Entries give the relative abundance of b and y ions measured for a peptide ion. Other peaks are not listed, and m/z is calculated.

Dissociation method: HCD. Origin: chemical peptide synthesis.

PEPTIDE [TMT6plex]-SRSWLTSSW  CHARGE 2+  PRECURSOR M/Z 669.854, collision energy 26
205.0972 33 y1
292.1292 40 y2
373.7110 6 b4++
379.1612 11 y3
430.2530 12 b5++
473.3033 7 b2
480.2089 10 y4
480.7769 32 b6++
524.2928 39 b7++
560.3354 9 b3
567.8089 100 b8++
746.4147 8 b4
859.4988 21 b5
960.5464 21 b6
1047.5785 24 b7
1134.6105 28 b8

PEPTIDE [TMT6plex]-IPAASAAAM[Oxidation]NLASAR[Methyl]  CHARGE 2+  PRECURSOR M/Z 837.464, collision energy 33
189.1346 7 y1
343.2543 100 b1
347.2037 1 y3
418.2408 2 y4
440.3070 1 b2
511.3441 3 b3
582.3813 4 b4
645.3679 2 y6
666.3405 7 y14++
669.4133 2 b5
740.4504 3 b6
811.4875 3 b7
863.4404 2 y8
882.5247 2 b8
934.4775 2 y9
1005.5146 1 y10
1029.5601 2 b9
1092.5466 2 y11
1163.5837 2 y12
1331.6736 26 y14

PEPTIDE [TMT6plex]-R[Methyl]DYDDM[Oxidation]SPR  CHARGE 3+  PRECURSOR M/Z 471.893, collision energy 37
136.5895 2 y2++
175.1190 24 y1
180.1055 1 y3++
200.6471 5 b1++
258.1606 72 b2++
272.1717 41 y2
339.6923 4 b3++
359.2037 35 y3
397.2057 85 b4++
400.2870 2 b1
454.7192 100 b5++
506.2391 28 y4
528.2369 5 b6++
571.7529 4 b7++
621.2661 11 y5
793.4042 3 b4
908.4312 2 b5

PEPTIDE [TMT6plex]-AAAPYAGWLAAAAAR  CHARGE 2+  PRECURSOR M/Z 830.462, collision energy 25
175.1190 9 y1
246.1561 2 y2
301.2073 29 b1
372.2444 31 b2
443.2816 100 b3
703.3976 7 b5
774.4348 7 b6
886.4894 9 y9
957.5265 5 y10
1017.5355 3 b8
1120.5898 5 y11
1217.6426 42 y12
1288.6797 10 y13
1359.7168 8 y14

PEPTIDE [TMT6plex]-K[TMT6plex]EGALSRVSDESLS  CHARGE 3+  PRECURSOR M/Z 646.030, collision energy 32
106.0499 21 y1
219.1339 34 y2
294.2177 29 b1++
358.7390 39 b2++
387.2497 8 b3++
422.7683 16 b4++
479.3103 11 b5++
522.8263 5 b6++
587.4281 3 b1
600.8769 8 b7++
751.4406 32 b10++
815.9619 34 b11++
859.4779 100 b12++
916.0199 13 b13++
979.4691 5 y9
1220.6117 8 y12
1349.6543 5 y13

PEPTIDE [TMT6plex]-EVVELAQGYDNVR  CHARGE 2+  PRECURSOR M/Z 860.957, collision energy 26
175.1190 39 y1
274.1874 7 y2
359.2128 73 b1
388.2303 100 y3
458.2812 64 b2
503.2572 7 y4
557.3496 50 b3
666.3206 5 y5
686.3922 66 b4
723.3420 26 y6
799.4763 54 b5
851.4006 24 y7
870.5134 42 b6
922.4377 40 y8
998.5720 27 b7
1035.5217 37 y9
1055.5934 13 b8
1164.5643 36 y10
1218.6567 7 b9
1263.6328 40 y11
1333.6837 37 b10
1362.7012 35 y12
1447.7267 7 b11
1546.7950 9 b12

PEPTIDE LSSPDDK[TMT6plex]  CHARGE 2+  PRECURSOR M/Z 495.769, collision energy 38
201.1234 6 b2
352.1948 100 y4++
376.2757 34 y1
395.7108 13 y5++
491.3027 44 y2
606.3297 65 y3
703.3824 39 y4
790.4144 10 y5
877.4465 7 y6

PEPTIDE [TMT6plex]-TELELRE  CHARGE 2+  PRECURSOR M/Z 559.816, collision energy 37
148.0604 6 y1
304.1616 4 y2
331.2179 9 b1
417.2456 78 y3
460.2605 31 b2
486.2898 21 b6++
546.2882 3 y4
573.3445 37 b3
659.3723 16 y5
702.3871 100 b4
788.4149 9 y6
815.4712 16 b5

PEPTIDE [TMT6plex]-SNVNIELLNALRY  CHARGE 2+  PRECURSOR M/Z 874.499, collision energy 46
317.2022 56 b1
338.1823 10 y2
431.2452 84 b2
451.2664 7 y3
522.3035 7 y4
530.3136 44 b3
636.3464 4 y5
644.3565 100 b4
757.4406 32 b5
862.5145 11 y7
886.4832 67 b6
991.5571 4 y8
999.5672 13 b7
1218.6841 5 y10
1431.7954 3 y12

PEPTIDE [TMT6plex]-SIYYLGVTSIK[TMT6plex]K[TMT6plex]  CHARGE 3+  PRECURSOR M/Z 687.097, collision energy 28
317.2022 45 b1
367.2704 10 y2++
376.2757 100 y1
423.8125 12 y3++
430.2863 45 b2
467.3285 30 y4++
517.8524 48 y5++
567.3865 13 y6++
593.3496 57 b3
595.8973 52 y7++
652.4393 40 y8++
733.5336 30 y2
733.9709 42 y9++
756.4130 65 b4
815.5026 63 y10++
842.5079 28 b11++
846.6177 12 y3
869.4970 38 b5
872.0447 28 y11++
926.5185 50 b6
933.6497 28 y4
1025.5869 25 b7
1034.6974 47 y5
1126.6345 12 b8
1133.7659 5 y6
1190.7872 32 y7
1213.6666 7 b9
1303.8713 15 y8
1326.7506 3 b10
1466.9347 5 y9

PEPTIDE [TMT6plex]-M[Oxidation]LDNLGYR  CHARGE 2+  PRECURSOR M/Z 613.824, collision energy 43
175.1190 100 y1
338.1823 8 y2
377.2056 6 b1
395.2037 15 y3
490.2897 4 b2
508.2878 13 y4
622.3307 98 y5
719.3596 14 b4
737.3577 21 y6
850.4418 23 y7

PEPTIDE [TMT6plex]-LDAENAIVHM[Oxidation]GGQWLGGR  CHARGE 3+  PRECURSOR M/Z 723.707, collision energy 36
175.1190 17 y1
289.1619 11 y3
343.2543 9 b1
458.2812 9 b2
529.3184 9 b3
557.7642 17 y10++
588.3253 9 y5
596.8298 17 b9++
607.2984 6 y11++
658.3609 23 b4
699.3589 3 y13++
716.3839 3 y6
772.4039 43 b5
773.4053 20 y7
791.3983 3 b13++
830.4268 57 y8
843.4410 100 b6
956.5250 57 b7
977.4622 17 y9
1055.5934 40 b8
1114.5211 11 y10
1213.5895 3 y11